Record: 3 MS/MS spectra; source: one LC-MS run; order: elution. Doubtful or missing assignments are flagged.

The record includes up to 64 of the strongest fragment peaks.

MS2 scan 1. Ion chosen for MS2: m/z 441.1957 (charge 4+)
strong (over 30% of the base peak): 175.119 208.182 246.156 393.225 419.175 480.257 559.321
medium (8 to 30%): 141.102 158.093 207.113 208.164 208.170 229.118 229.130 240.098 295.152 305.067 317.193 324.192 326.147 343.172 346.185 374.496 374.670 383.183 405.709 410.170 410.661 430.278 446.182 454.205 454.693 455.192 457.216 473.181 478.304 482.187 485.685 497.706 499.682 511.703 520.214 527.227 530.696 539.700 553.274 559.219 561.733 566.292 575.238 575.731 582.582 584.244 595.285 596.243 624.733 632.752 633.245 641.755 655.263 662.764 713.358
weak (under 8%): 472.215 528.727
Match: QQSQVLDAMQDSFAR, carrying a calcium ion in place of two protons (+37.947 Da) at an undetermined site
Estimated confidence: 0.90
Alternatives: none
Taxon: Mus musculus | Precursor neutral mass: 1760.754 Da
Identified fragments: 175.119 -> y1 +R, 246.156 -> y2 +A, 393.225 -> y3 +F, 480.257 -> y4 +S, 595.285 -> y5 +D, 539.700 -> y9^2, 596.243 -> y10^2 +L, 472.215 -> b4, 158.093 -> y1-NH3, 530.696 -> y9-H2O^2, 240.098 -> b2-NH3, 326.147 -> b3-H2O, 454.205 -> b4-H2O, 455.192 -> b4-NH3, 553.274 -> b5-H2O, 229.130 -> a2

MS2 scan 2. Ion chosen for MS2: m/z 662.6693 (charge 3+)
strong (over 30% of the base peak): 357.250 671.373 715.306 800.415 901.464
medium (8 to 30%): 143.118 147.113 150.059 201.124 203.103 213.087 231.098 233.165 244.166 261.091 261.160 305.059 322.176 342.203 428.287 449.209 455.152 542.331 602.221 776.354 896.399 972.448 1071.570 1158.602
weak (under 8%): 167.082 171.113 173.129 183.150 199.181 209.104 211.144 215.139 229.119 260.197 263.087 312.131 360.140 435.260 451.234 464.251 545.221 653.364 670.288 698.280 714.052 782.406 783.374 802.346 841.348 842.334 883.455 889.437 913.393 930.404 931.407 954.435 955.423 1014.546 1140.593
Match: IFNN[Ammonia-loss]GADLSGITEENAPLK
Estimated confidence: 0.35
Alternatives: IFN[Ammonia-loss]NGADLSGITEENAPLK [0.35]
Positional isomers that this scan does not fully resolve.
Precursor neutral mass: 1984.986 Da
Identified fragments under the best match: 147.113 -> y1 +K, 260.197 -> y2 +L, 357.250 -> y3 +P, 428.287 -> y4 +A, 542.331 -> y5 +N, 671.373 -> y6 +E, 800.415 -> y7 +E, 901.464 -> y8 +T, 451.234 -> y8^2, 1014.546 -> y9 +I, 1071.570 -> y10 +G, 1158.602 -> y11 +S, 261.160 -> b2 +IF, 715.306 -> b7, 972.448 -> b10 +LSG, 653.364 -> y6-H2O, 782.406 -> y7-H2O, 883.455 -> y8-H2O, 1140.593 -> y11-H2O, 698.280 -> b7-NH3, 954.435 -> b10-H2O, 955.423 -> b10-NH3, 233.165 -> a2, 143.118 -> internal-GI-CO, 171.113 -> internal-GI, 173.129 -> internal-LS-CO, 183.150 -> internal-PL-CO, 201.124 -> internal-LS, 203.103 -> internal-TE-CO, 211.144 -> internal-PL, 213.087 -> internal-TE-H2O, 215.139 -> internal-IT, 229.119 -> internal-DL, 231.098 -> internal-TE, 360.140 -> internal-TEE

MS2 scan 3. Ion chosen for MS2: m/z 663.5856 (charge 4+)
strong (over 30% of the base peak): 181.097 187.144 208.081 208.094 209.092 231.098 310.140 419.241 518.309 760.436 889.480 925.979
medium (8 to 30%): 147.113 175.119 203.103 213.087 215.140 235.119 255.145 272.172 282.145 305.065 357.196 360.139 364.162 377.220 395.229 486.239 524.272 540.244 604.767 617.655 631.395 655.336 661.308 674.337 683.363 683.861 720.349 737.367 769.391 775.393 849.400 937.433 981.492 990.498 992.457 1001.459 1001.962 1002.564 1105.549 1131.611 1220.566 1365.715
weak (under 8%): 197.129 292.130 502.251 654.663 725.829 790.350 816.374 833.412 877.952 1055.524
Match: EPTLTEEPMKEPHEIEEIVFPR isolated at M+1
Estimated confidence: 0.99
Alternatives: none
Elemental formula: C118H184N28O39S | Bond coverage: 13 of 21 | Taxon: Mus musculus | Precursor neutral mass: 2650.313 Da (M+1 peak)
Identified fragments: 175.119 -> y1 +R, 272.172 -> y2 +P, 419.241 -> y3 +F, 518.309 -> y4 +V, 631.395 -> y5 +I, 760.436 -> y6 +E, 889.480 -> y7 +E, 1002.564 -> y8 +I, 1131.611 -> y9 +E, 1365.715 -> y11 +PH, 683.363 -> y11^2, 925.979 -> y15^2, 617.655 -> y15^3, 990.498 -> y16^2 +E, 1105.549 -> y18^2 +TE, 737.367 -> y18^3, 255.145 -> y2-NH3, 981.492 -> y16-H2O^2, 209.092 -> b2-H2O, 310.140 -> b3-H2O, 524.272 -> b5-H2O, 816.374 -> b14-NH3^2, 937.433 -> b16-NH3^2, 1001.459 -> b17-H2O^2, 1001.962 -> b17-NH3^2, 187.144 -> internal-TL-CO, 197.129 -> internal-TL-H2O, 203.103 -> internal-TE-CO, 213.087 -> internal-TE-H2O, 215.140 -> internal-TL, 231.098 -> internal-TE, 235.119 -> internal-PH, 357.196 -> internal-PMK, 360.139 -> internal-TEE, 364.162 -> internal-EPH, 486.239 -> internal-EPMK, 720.349 -> internal-PMKEPH, 683.861 -> y11^2 M+1

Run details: organism=Mus musculus. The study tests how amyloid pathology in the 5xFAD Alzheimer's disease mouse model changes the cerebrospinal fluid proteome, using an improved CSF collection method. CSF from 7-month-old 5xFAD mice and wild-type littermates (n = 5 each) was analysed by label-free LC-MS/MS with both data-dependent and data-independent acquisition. Experimental condition: material: cerebrospinal fluid. Digestion: trypsin. Instrument: Q Exactive HF, HCD.